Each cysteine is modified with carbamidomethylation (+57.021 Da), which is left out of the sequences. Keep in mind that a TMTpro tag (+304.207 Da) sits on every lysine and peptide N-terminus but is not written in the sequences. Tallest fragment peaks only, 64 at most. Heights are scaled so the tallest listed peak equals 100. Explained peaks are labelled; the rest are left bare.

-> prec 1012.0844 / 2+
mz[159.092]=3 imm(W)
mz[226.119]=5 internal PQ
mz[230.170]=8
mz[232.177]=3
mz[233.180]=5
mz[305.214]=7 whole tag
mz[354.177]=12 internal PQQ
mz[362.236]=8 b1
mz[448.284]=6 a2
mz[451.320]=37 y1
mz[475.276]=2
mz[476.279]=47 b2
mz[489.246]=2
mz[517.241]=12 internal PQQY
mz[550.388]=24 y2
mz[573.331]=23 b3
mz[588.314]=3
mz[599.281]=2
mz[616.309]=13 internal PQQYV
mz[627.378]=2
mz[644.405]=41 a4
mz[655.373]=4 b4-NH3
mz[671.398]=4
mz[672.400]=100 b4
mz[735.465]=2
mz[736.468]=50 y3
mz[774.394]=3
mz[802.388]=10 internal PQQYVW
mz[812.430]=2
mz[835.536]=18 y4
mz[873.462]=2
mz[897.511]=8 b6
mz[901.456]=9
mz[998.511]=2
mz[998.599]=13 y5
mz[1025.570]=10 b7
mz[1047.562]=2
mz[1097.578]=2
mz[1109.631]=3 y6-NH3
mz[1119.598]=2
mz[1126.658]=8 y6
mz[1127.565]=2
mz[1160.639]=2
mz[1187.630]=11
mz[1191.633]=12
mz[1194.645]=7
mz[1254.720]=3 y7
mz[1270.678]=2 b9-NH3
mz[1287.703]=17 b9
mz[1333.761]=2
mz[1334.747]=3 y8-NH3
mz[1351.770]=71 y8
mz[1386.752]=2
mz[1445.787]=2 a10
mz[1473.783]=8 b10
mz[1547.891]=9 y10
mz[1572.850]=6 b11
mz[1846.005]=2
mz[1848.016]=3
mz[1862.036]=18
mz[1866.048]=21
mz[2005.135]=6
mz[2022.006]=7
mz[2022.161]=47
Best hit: GNPVPQQYVWVK, probability 0.99
Modified residues: only the fixed ones
Monoisotopic mass: 2022.1548 Da
Precursor error: -0.3 ppm
Explained intensity: 75%
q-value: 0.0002
Protein's organism: Rattus norvegicus
Neutral mass: 2022.154 Da
Order not shown by the fragments: none

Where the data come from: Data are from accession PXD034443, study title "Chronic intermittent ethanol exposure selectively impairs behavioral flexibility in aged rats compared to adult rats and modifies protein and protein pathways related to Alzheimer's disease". Sample from Rattus norvegicus. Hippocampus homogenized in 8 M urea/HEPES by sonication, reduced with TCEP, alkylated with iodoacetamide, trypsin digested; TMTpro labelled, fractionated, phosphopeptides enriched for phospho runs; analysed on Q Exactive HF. Peptides were produced with trypsin as the protease. Which instrument? Q Exactive HF.